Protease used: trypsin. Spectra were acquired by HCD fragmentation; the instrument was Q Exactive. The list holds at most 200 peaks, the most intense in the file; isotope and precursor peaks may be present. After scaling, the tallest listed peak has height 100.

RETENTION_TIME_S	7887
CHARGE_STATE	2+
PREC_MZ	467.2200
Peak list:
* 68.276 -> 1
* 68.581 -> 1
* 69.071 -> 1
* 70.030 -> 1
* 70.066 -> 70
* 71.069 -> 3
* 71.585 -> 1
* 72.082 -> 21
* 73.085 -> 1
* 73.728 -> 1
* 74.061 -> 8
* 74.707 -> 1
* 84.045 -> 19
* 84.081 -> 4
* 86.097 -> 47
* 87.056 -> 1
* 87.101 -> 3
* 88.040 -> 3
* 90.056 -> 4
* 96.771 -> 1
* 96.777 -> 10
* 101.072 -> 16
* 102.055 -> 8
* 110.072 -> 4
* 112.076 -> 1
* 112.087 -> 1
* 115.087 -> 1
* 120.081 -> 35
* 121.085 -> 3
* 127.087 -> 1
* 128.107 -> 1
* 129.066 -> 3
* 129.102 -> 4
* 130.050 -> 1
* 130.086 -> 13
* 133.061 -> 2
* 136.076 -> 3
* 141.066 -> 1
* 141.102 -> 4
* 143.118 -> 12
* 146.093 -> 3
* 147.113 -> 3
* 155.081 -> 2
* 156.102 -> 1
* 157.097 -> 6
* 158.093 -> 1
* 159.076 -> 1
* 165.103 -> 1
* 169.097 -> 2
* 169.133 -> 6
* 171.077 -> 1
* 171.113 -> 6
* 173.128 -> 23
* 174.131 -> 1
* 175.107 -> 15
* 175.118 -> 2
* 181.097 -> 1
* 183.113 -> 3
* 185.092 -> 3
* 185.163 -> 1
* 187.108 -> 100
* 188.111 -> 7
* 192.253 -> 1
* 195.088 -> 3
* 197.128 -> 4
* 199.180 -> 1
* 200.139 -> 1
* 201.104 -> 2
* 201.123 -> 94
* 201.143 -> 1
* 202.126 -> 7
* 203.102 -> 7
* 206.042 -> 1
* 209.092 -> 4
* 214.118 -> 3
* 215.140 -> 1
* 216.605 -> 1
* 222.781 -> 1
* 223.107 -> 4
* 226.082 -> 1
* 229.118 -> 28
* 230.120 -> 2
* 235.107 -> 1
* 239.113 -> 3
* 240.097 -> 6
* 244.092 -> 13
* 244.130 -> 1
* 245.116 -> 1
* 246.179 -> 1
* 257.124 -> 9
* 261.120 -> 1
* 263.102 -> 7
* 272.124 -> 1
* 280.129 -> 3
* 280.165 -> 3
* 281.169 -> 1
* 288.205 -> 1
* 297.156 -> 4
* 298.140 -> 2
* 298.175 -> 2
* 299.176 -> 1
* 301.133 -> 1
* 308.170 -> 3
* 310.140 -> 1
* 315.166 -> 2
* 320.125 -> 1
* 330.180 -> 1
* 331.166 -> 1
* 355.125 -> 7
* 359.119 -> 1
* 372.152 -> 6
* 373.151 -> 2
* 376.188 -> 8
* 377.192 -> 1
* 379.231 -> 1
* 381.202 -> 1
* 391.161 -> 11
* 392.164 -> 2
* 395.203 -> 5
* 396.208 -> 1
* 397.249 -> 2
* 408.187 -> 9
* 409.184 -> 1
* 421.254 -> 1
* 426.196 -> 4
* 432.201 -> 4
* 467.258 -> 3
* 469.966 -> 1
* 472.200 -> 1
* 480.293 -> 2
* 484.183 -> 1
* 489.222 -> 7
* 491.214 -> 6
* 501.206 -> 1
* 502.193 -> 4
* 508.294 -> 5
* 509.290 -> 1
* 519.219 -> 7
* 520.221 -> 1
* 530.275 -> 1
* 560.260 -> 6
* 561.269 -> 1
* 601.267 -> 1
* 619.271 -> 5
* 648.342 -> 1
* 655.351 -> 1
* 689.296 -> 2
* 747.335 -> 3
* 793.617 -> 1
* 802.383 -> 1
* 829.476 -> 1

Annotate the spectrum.
70.07 (P immonium) | 71.07 (P immonium iso1) | 84.05 (Q-NH3 immonium) | 86.10 (L/I immonium) | 87.10 (L/I immonium iso1) | 88.04 (a1) | 90.06 (y1) | 101.07 (Q immonium) | 120.08 (F immonium) | 121.09 (F immonium iso1) | 169.10 (y2-H2O) | 187.11 (y2) | 188.11 (y2 iso1) | 201.12 (a2) | 202.13 (a2 iso1) | 229.12 (b2) | 230.12 (b2 iso1) | 235.11 (internal FD-CO) | 244.09 (internal DQ) | 257.12 (internal QQ) | 263.10 (internal FD) | 297.16 (y3-H2O) | 298.14 (y3-NH3) | 315.17 (y3) | 372.15 (internal DQQ) | 376.19 (b3) | 377.19 (b3 iso1) | 391.16 (internal FDQ) | 392.16 (internal FDQ iso1) | 426.20 (y4-NH3) | 491.21 (b4) | 519.22 (internal FDQQ) | 520.22 (internal FDQQ iso1) | 601.27 (b5-H2O) | 619.27 (b5) | 747.34 (b6)

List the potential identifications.
DLFDQQPA - 0.98

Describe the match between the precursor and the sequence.
With a calculated m/z of 467.2193, the error comes to +1.6 ppm.